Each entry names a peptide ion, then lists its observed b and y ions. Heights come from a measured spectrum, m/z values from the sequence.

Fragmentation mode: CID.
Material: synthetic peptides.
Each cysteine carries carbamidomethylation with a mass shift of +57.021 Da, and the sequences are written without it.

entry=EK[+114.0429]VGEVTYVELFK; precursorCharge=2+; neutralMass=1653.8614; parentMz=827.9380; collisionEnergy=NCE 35
No. | Ion m/z | Rel. Int. (%) | Ion
1 | 294.181 | 6 | y2
2 | 372.188 | 11 | b2
3 | 399.723 | 1 | y6++
4 | 407.265 | 10 | y3
5 | 471.256 | 20 | b3
6 | 499.781 | 1 | y8++
7 | 510.753 | 6 | b8++
8 | 528.278 | 2 | b4
9 | 536.308 | 23 | y4
10 | 564.303 | 3 | y9++
11 | 635.376 | 18 | y5
12 | 642.348 | 1 | y11++
13 | 657.320 | 5 | b5
14 | 681.351 | 4 | b11++
15 | 754.885 | 6 | b12++
16 | 756.389 | 8 | b6
17 | 763.417 | 10 | y12++
18 | 798.440 | 23 | y6
19 | 857.436 | 3 | b7
20 | 899.487 | 56 | y7
21 | 998.556 | 49 | y8
22 | 1020.500 | 3 | b8
23 | 1119.568 | 5 | b9
24 | 1127.598 | 12 | y9
25 | 1184.620 | 100 | y10
26 | 1248.611 | 3 | b10
27 | 1283.688 | 68 | y11
28 | 1361.695 | 3 | b11
29 | 1508.763 | 4 | b12
END

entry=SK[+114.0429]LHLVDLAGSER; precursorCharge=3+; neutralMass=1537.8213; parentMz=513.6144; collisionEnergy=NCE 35
No. | Ion m/z | Rel. Int. (%) | Ion
1 | 175.119 | 2 | y1
2 | 260.130 | 2 | y5++
3 | 290.664 | 2 | b4++
4 | 304.162 | 2 | y2
5 | 316.672 | 4 | y6++
6 | 330.177 | 4 | b2
7 | 347.206 | 7 | b5++
8 | 374.185 | 3 | y7++
9 | 391.194 | 8 | y3
10 | 396.740 | 42 | b6++
11 | 423.719 | 2 | y8++
12 | 443.261 | 3 | b3
13 | 448.215 | 86 | y4
14 | 454.253 | 30 | b7++
15 | 480.261 | 4 | y9++
16 | 519.252 | 18 | y5
17 | 546.314 | 100 | b9++
18 | 548.791 | 4 | y10++
19 | 574.825 | 13 | b10++
20 | 580.320 | 11 | b4
21 | 605.333 | 20 | y11++
22 | 618.341 | 2 | b11++
23 | 632.336 | 14 | y6
24 | 693.404 | 5 | b5
25 | 747.363 | 22 | y7
26 | 792.473 | 7 | b6
27 | 846.432 | 5 | y8
28 | 907.500 | 7 | b7
29 | 1020.584 | 3 | b8
END

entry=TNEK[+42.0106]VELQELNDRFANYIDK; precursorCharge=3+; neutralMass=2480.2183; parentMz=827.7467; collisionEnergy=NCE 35
No. | Ion m/z | Rel. Int. (%) | Ion
1 | 326.669 | 2 | y5++
2 | 345.140 | 4 | b3
3 | 362.187 | 1 | y6++
4 | 513.772 | 3 | y8++
5 | 515.246 | 9 | b4
6 | 571.285 | 3 | y9++
7 | 614.314 | 8 | b5
8 | 628.307 | 8 | y10++
9 | 652.330 | 1 | y5
10 | 684.849 | 7 | y11++
11 | 723.367 | 1 | y6
12 | 743.357 | 3 | b6
13 | 749.370 | 14 | y12++
14 | 806.402 | 2 | b13++
15 | 813.400 | 16 | y13++
16 | 856.441 | 1 | b7
17 | 870.436 | 25 | y7
18 | 934.463 | 100 | y15++
19 | 984.500 | 94 | b8
20 | 1026.537 | 2 | y8
21 | 1054.008 | 2 | b17++
22 | 1069.050 | 57 | y17++
23 | 1133.571 | 57 | y18++
24 | 1168.064 | 2 | b19++
25 | 1190.593 | 1 | y19++
26 | 1226.626 | 1 | b10
END

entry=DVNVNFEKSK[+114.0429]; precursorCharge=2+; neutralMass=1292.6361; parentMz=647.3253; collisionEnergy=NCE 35
No. | Ion m/z | Rel. Int. (%) | Ion
1 | 215.103 | 6 | b2
2 | 261.156 | 9 | y1
3 | 329.146 | 40 | b3
4 | 348.188 | 17 | y2
5 | 376.701 | 1 | y5++
6 | 428.214 | 27 | b4
7 | 476.283 | 24 | y3
8 | 483.256 | 3 | y7++
9 | 517.251 | 1 | b9++
10 | 540.278 | 38 | y8++
11 | 542.257 | 9 | b5
12 | 589.812 | 37 | y9++
13 | 605.325 | 30 | y4
14 | 689.325 | 15 | b6
15 | 752.394 | 32 | y5
16 | 818.368 | 11 | b7
17 | 866.437 | 100 | y6
18 | 946.463 | 4 | b8
19 | 965.505 | 15 | y7
20 | 1033.495 | 9 | b9
21 | 1079.548 | 8 | y8
END

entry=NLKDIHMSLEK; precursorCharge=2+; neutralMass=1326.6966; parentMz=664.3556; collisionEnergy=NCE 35
No. | Ion m/z | Rel. Int. (%) | Ion
1 | 276.155 | 12 | y2
2 | 356.229 | 8 | b3
3 | 389.239 | 17 | y3
4 | 470.239 | 12 | b8++
5 | 471.256 | 17 | b4
6 | 476.271 | 25 | y4
7 | 486.745 | 4 | y8++
8 | 526.781 | 8 | b9++
9 | 550.792 | 75 | y9++
10 | 584.340 | 29 | b5
11 | 591.303 | 42 | b10++
12 | 607.312 | 67 | y5
13 | 721.399 | 29 | b6
14 | 744.371 | 50 | y6
15 | 852.440 | 17 | b7
16 | 857.455 | 33 | y7
17 | 939.472 | 4 | b8
18 | 972.482 | 100 | y8
19 | 1052.556 | 17 | b9
20 | 1100.577 | 50 | y9
21 | 1181.598 | 25 | b10
END

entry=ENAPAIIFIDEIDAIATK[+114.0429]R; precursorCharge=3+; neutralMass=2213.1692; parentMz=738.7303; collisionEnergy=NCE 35
No. | Ion m/z | Rel. Int. (%) | Ion
1 | 315.130 | 2 | b3
2 | 417.257 | 2 | y2
3 | 518.305 | 5 | y3
4 | 589.342 | 10 | y4
5 | 596.304 | 1 | b6
6 | 623.325 | 2 | y10++
7 | 679.867 | 3 | y11++
8 | 702.426 | 3 | y5
9 | 753.402 | 17 | y12++
10 | 773.463 | 2 | y6
11 | 809.944 | 100 | y13++
12 | 866.486 | 17 | y14++
13 | 888.490 | 4 | y7
14 | 902.004 | 6 | y15++
END

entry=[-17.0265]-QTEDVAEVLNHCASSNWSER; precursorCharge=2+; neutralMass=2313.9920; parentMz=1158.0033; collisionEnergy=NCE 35
No. | Ion m/z | Rel. Int. (%) | Ion
1 | 342.130 | 2 | b3
2 | 391.194 | 6 | y3
3 | 457.157 | 54 | b4
4 | 556.225 | 62 | b5
5 | 577.273 | 10 | y4
6 | 610.283 | 2 | b11++
7 | 617.257 | 4 | y10++
8 | 627.262 | 36 | b6
9 | 674.278 | 8 | y11++
10 | 691.316 | 11 | y5
11 | 725.817 | 1 | b13++
12 | 730.820 | 3 | y12++
13 | 756.305 | 30 | b7
14 | 778.348 | 22 | y6
15 | 780.355 | 19 | y13++
16 | 844.876 | 16 | y14++
17 | 855.373 | 20 | b8
18 | 865.380 | 42 | y7
19 | 869.870 | 1 | b16++
20 | 880.394 | 28 | y15++
21 | 929.929 | 73 | y16++
22 | 936.417 | 54 | y8
23 | 962.910 | 1 | b17++
24 | 968.457 | 6 | b9
25 | 987.442 | 12 | y17++
26 | 1006.426 | 2 | b18++
27 | 1051.964 | 2 | y18++
28 | 1070.948 | 2 | b19++
29 | 1082.500 | 3 | b10
30 | 1096.448 | 93 | y9
31 | 1102.487 | 1 | y19++
32 | 1219.559 | 21 | b11
33 | 1233.507 | 83 | y10
34 | 1347.549 | 100 | y11
35 | 1379.590 | 17 | b12
36 | 1450.627 | 17 | b13
37 | 1460.634 | 96 | y12
38 | 1537.659 | 9 | b14
39 | 1559.702 | 31 | y13
40 | 1624.691 | 2 | b15
41 | 1688.745 | 13 | y14
42 | 1738.734 | 6 | b16
43 | 1759.782 | 9 | y15
44 | 1924.813 | 5 | b17
END